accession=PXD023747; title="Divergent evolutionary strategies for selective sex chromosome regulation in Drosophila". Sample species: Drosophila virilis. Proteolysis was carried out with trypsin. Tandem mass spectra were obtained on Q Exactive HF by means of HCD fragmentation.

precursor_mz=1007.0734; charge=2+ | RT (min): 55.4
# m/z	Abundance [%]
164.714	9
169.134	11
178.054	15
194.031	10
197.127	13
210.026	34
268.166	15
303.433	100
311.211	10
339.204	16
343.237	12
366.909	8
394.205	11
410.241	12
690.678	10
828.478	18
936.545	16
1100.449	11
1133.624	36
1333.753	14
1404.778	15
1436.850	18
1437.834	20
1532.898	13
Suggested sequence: AAPVAAKATVSAFPVTSTPVK
Probability correct: 0.90
Molecular formula: C92H153N23O27; Precursor error: +0.8 ppm; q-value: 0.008; Neutral mass: 2012.132 Da
Fragment ions: 1133.624 = y11+; 828.478 = y8+; 339.204 = b4+; 1404.778 = y14+; 268.166 = int(APV); 1333.753 = y13+; 1532.898 = y15+; 410.241 = b5+; 343.237 = y3+; 311.211 = a4+